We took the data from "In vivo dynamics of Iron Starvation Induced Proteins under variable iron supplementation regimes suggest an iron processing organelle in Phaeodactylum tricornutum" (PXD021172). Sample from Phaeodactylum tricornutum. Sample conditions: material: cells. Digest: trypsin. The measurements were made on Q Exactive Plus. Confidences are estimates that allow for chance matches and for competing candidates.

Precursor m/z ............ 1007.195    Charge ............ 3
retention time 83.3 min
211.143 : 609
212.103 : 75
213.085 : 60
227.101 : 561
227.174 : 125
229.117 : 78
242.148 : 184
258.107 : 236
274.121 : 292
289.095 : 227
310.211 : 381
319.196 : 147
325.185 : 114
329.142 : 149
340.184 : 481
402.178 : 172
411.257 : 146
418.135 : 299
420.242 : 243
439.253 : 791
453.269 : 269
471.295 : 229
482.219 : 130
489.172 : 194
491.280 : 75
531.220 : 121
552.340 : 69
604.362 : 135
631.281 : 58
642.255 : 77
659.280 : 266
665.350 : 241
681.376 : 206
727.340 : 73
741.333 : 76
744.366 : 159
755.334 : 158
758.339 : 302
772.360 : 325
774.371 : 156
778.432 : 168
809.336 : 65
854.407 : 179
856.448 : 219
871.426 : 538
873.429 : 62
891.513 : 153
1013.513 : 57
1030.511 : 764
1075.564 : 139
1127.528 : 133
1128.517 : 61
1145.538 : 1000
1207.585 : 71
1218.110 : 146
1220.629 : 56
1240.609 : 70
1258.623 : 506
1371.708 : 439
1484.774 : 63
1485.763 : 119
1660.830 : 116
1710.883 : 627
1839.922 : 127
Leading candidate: IC[Carbamidomethyl]QEAGLVPIVEPEILIDGTH[Oxidation]DLATTAK (confidence 0.30); else another sequence or form (confidence 0.70)
Explained peaks:
319.196 y3
420.242 y4
491.280 y5
604.362 y6
1030.511 y10
1145.538 y11
1258.623 y12
1371.708 y13
1484.774 y14
1710.883 y16
1839.922 y17
274.121 b2
402.178 b3
531.220 b4
659.280 b6
772.360 b7
871.426 b8
1127.528 y11-H2O
1128.517 y11-NH3
1240.609 y12-H2O
642.255 b6-NH3
755.334 b7-NH3
854.407 b8-NH3
631.281 a6
744.366 a7
211.143 internal PI
227.101 internal EP
227.174 internal IL
229.117 internal VE
242.148 internal AGL
258.107 internal QE
289.095 internal C[Carbamidomethyl]Q
310.211 internal LVP
329.142 internal QEA
340.184 internal PEI
418.135 internal C[Carbamidomethyl]QE
439.253 internal PIVE
453.269 internal PEIL
489.172 internal C[Carbamidomethyl]QEA
665.350 internal PIVEPE
681.376 internal PEILID